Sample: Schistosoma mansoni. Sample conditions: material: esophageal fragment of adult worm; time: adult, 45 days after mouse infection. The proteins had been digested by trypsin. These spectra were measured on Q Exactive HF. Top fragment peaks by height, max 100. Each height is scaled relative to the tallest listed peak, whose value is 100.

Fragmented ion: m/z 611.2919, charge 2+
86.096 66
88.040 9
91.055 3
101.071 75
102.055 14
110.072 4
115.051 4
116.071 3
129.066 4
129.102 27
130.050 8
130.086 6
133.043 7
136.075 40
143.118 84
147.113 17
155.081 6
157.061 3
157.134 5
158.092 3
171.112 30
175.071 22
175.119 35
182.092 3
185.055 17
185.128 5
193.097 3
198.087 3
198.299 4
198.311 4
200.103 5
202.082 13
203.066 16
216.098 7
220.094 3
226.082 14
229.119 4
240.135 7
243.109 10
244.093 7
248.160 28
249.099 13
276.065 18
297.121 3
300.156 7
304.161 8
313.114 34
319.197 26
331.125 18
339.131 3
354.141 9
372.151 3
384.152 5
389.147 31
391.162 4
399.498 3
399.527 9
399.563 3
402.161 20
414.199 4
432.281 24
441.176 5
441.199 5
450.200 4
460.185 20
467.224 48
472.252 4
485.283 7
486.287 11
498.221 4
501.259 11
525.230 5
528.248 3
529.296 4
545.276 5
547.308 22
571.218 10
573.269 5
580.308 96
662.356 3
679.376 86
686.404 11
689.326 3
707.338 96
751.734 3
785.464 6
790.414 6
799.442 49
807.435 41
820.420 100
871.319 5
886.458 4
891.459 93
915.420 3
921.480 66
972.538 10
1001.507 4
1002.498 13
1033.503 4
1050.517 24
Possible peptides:
#1 DSQALC(+57.02)DLATK [confident]
Chemical formula: C49H84N14O20S; Monoisotopic mass: 1220.5707 Da; Share of listed intensity explained: 46%; Bonds covered: 9 of 10; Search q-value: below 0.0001; Observed mass: 1220.569 Da; Order not shown by the fragments: D1-S2
Annotated peaks: 147.113 = y1, 248.160 = y2, 319.197 = y3, 432.281 = y4, 547.308 = y5, 707.338 = y6, 820.420 = y7, 891.459 = y8, 203.066 = b2, 331.125 = b3, 402.161 = b4, 129.102 = y1-H2O, 130.086 = y1-NH3, 529.296 = y5-H2O, 689.326 = y6-H2O, 1001.507 = y9-H2O, 1002.498 = y9-NH3, 501.259 = y9-H2O(2+), 185.055 = b2-H2O, 313.114 = b3-H2O, 384.152 = b4-H2O, 498.221 = b5-NH3, 88.040 = a1, 175.071 = a2, 389.147 = int LC(+57.02)D, 460.185 = int ALC(+57.02)D, 86.096 = imm. L/I, 101.071 = imm. Q, 133.043 = imm. C(cam)
Another precursor seems to contribute: GLENQVIYER (2+), giving 171.112 = b2, 175.119 = y1, 300.156 = b3, 304.161 = y2, 414.199 = b4, 467.224 = y3, 580.308 = y4, 679.376 = y5, 807.435 = y6, 921.480 = y7, 1050.517 = y8